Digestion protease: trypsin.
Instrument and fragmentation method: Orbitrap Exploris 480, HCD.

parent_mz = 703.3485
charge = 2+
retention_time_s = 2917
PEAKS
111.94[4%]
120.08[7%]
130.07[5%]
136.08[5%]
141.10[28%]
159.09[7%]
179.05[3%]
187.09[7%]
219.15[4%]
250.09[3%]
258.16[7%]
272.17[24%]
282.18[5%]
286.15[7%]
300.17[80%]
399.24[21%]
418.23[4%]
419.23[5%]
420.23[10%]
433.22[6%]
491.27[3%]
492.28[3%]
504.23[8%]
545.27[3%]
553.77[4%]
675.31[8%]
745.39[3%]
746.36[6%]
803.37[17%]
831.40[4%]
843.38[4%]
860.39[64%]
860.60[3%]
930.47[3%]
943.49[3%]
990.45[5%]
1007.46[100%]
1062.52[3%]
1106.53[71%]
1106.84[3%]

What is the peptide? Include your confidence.
IWVFGGANQSGNR
P(correct): 99%
Other candidates: none

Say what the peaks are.
675.31 y6
746.36 y7
803.37 y8
860.39 y9
1007.46 y10
504.23 y10^2
1106.53 y11
553.77 y11^2
300.17 b2
399.24 b3
272.17 a2
258.16 internal WV-CO
286.15 internal WV
433.22 internal WVF
120.08 immonium F
159.09 immonium W

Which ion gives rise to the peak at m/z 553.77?
m/z 553.77 is y11^2: the last 11 residues (VFGGANQSGNR), charge 2+.

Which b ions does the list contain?
b2 and b3.